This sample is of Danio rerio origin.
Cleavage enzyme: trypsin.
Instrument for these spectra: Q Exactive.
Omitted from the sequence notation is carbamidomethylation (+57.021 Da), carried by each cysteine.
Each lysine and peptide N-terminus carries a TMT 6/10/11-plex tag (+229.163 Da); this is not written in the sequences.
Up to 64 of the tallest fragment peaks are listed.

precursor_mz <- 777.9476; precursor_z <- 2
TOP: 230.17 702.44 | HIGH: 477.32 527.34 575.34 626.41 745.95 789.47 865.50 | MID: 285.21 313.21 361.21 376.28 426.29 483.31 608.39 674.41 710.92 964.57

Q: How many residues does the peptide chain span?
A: Residues: 9.

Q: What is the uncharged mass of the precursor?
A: 1553.881 Da. Working: subtract the proton mass 1.00728 from the m/z, then multiply by 2.

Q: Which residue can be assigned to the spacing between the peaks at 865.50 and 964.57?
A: Gap 99.07: valine (V), residue mass 99.07.

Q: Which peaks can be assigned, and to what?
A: 230.17 whole tag; 376.28 y1; 426.29 b2-CH4SO; 477.32 y2; 527.34 b3-CH4SO; 626.41 b4-CH4SO; 702.44 y4; 745.95 p-CH4SO++; 789.47 b5-CH4SO; 865.50 y5; 964.57 y6

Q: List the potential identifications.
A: {"M(+15.99)LTVYPQTK": 0.99}

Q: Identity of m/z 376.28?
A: The peak at m/z 376.28 is the ion y1, which here means the last residue (K), charge 1+.

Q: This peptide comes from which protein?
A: Hemoglobin subunit alpha (hbaa1, Q90487), residues 33 to 41; number of other genes with the same peptide: 2.

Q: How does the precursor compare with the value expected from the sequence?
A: m/z calculated: 777.9519. Resulting error: -5.6 ppm.